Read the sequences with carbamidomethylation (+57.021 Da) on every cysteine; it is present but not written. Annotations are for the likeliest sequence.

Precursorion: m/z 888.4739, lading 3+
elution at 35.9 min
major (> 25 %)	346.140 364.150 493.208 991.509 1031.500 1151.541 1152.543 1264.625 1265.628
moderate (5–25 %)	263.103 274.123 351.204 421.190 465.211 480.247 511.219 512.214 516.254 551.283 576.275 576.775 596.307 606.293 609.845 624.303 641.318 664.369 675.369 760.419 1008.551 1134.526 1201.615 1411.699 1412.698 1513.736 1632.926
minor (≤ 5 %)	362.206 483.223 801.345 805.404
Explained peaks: y7 = 805.40, y9 +PE = 1031.50, y9^2 = 516.25, y11 +GL = 1201.62, b10 = 1008.55, b12^2 +PL = 609.85, b13^2 +M = 675.37, b15^2 +LG = 760.42, b16 +L = 1632.93, b7-H2O = 624.30, b10-NH3 = 991.51
Match: EAAAGLERPLPLMLGLPEETELSAR (90%)
Molecular formula: C116H195N31O38S | Monoisotopic mass: 2662.4000 Da | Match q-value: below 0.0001 | Protein match: Beta-ketoacyl synthase N-terminal domain-containing protein (MXAN_2097, Q1DAJ8) | Residues: 85-109 | Organism: Myxococcus xanthus | Precursor neutral mass: 2662.400 Da
Likely also present: DFTFICPTEIAEFGK, 2+, precursor 887.92. Ions: b2 = 263.10, y3 = 351.20, b3 = 364.15, y4 = 480.25, b4 = 511.22, y5 = 551.28, y6 = 664.37, y10 = 1151.54, y11 = 1264.63, y12 = 1411.70

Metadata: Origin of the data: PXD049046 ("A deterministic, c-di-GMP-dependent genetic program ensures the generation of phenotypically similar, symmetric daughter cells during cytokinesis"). The sample derives from Myxococcus xanthus. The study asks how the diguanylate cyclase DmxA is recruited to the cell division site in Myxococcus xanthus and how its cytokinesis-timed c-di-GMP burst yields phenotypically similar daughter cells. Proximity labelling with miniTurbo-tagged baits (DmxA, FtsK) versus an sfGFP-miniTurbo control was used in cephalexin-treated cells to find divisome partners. Sample details: material: cells; treatment: biotin 100 µM and cephalexin 35 µg/ml; time: 4 h; medium: 1% CTT liquid medium; extract: streptavidin enrichment of biotinylated proteins, on-bead tryptic digest. Protease used: trypsin. Data were collected with HCD fragmentation on Orbitrap Exploris 480.